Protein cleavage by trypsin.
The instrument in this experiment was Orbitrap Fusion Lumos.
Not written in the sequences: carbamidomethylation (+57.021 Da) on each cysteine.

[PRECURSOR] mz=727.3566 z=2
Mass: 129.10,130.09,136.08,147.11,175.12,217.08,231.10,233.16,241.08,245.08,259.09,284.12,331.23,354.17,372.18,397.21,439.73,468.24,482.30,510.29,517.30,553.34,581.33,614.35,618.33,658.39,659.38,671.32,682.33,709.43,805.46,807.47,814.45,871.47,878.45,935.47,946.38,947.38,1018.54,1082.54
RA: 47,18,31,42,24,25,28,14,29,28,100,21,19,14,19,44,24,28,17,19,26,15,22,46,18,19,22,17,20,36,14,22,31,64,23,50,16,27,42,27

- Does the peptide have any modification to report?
  Reportable modification: yes; oxidation on M8 and oxidation on M11.

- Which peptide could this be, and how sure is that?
  EEIFGPVM(ox)QIM(ox)K, almost certain, 99%

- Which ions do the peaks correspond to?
  147.11 -> y1 | 682.33 -> y5 | 878.45 -> y7 | 439.73 -> y7 2+ | 935.47 -> y8 | 468.24 -> y8 2+ | 1082.54 -> y9 | 259.09 -> b2 | 372.18 -> b3 | 129.10 -> y1-H2O | 130.09 -> y1-NH3 | 618.33 -> y5-CH4SO | 814.45 -> y7-CH4SO | 871.47 -> y8-CH4SO | 1018.54 -> y9-CH4SO | 241.08 -> b2-H2O | 354.17 -> b3-H2O | 231.10 -> a2

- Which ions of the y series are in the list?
  y1, y5, y7, y8 and y9.

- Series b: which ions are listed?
  b2 and b3.

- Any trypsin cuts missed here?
  There are none.

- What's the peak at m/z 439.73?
  m/z 439.73 represents y7 2+, namely the last 7 residues (PVMQIMK), charge 2+.